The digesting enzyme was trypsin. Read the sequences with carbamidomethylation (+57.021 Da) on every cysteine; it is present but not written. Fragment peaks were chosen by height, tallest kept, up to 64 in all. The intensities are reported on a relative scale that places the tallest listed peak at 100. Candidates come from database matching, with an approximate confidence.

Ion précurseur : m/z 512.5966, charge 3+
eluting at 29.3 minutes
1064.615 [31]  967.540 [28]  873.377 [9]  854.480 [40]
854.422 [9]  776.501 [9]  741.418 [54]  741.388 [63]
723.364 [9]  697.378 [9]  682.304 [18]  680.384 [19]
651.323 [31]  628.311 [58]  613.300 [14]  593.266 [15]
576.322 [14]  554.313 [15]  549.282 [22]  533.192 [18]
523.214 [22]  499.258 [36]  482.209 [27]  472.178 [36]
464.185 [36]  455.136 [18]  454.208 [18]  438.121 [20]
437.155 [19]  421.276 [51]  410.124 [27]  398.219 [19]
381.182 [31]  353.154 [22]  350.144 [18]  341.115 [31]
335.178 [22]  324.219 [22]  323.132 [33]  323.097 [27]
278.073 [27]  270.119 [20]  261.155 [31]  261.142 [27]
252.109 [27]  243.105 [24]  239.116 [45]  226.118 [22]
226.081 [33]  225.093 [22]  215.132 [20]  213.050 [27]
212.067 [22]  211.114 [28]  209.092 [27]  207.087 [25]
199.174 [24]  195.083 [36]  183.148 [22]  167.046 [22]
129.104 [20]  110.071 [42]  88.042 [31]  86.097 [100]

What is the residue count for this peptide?
Its length is 13 residues.

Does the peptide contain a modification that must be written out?
Modifications to report: none.

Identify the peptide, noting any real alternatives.
DNQNPLILETHNK
Chance of being right: 0.90

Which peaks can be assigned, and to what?
86.097 is imm L/I, 110.071 is imm H, 212.067 is b2-H2O, 213.050 is b2-NH3, 261.155 is y2, 341.115 is b3-NH3, 353.154 is THN internal, 381.182 is y3-NH3, 398.219 is y3, 472.178 is b4, 499.258 is y4, 628.311 is y5, 682.304 is b6, 741.388 is y6, 854.480 is y7, 967.540 is y8, 1064.615 is y9

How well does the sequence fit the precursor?
Error in ppm: -3.9 (calculated m/z 512.5986).

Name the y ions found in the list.
y2, y3, y4, y5, y6, y7, y8 and y9.

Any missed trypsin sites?
None were missed.

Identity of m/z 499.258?
Peak m/z 499.258 -> y4: the last 4 residues (THNK), charge 1+.